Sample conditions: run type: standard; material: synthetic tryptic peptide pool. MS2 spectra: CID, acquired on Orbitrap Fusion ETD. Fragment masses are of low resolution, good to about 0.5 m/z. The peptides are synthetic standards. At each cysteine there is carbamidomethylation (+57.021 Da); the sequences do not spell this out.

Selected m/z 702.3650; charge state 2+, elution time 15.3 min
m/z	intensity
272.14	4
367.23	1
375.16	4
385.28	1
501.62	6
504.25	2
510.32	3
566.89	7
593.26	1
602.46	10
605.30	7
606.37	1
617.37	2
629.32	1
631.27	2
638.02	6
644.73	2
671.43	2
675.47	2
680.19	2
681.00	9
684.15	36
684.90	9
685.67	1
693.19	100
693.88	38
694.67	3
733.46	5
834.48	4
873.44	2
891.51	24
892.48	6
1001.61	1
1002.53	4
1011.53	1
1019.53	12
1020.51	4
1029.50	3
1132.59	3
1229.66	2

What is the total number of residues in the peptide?
Length: 13 residues.

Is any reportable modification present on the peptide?
None to report.

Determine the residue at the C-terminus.
Arginine, i.e. R.

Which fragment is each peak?
375.16 y3
504.25 y4
605.30 y5
733.46 y6
834.48 y7
891.51 y8
1019.53 y9
510.32 y9^2+
1132.59 y10
566.89 y10^2+
602.46 y11^2+
638.02 y12^2+
272.14 b3
671.43 b7
1029.50 b10
1229.66 b12
873.44 y8-H2O
1002.53 y9-NH3
367.23 b4-H2O
1011.53 b10-H2O
693.19 precursor-H2O^2+
606.37 y5 13C
892.48 y8 13C
1020.51 y9 13C

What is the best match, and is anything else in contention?
  EAALQGTKTEAER, confident

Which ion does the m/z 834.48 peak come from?
That's y7 at m/z 834.48, in other words the last 7 residues (TKTEAER), charge 1+.